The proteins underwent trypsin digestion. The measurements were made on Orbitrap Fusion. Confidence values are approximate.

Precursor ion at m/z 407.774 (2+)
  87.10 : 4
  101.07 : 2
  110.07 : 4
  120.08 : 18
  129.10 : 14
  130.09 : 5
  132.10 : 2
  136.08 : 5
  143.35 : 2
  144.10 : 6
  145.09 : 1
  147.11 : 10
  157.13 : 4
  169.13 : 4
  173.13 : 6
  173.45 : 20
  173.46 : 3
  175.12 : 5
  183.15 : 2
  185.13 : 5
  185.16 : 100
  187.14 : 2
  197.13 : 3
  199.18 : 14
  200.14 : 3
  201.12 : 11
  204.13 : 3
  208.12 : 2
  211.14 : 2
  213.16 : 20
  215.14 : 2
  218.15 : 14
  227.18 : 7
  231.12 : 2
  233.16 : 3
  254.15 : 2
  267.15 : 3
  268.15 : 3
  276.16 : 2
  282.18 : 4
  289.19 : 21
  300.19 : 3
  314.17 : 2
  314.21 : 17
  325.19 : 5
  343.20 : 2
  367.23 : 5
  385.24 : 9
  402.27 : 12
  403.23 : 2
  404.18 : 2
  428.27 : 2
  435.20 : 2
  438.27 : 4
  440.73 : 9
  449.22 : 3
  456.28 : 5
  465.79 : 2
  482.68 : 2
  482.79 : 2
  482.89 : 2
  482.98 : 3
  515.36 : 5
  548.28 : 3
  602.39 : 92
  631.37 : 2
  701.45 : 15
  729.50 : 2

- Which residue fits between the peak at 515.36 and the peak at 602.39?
  Measured gap 87.03 versus residue mass 87.03: a match to serine (S).

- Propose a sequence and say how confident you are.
  LVSLLAAK [0.99]

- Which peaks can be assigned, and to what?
  a2 = 185.16, y6 = 602.39, y3 = 289.19, b2 = 213.16, internal SLL = 314.21, y7 = 701.45, y2 = 218.15, y1-H2O = 129.10, internal LL-CO = 199.18, y4 = 402.27, y2-NH3 = 201.12, y1 = 147.11, y4-NH3 = 385.24, internal LL = 227.18, y1-NH3 = 130.09, y5 = 515.36, internal LA = 185.13, b3-H2O = 282.18, internal LA-CO = 157.13, y2-H2O = 200.14, b3 = 300.19

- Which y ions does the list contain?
  y1, y2, y3, y4, y5, y6 and y7.

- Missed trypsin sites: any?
  None.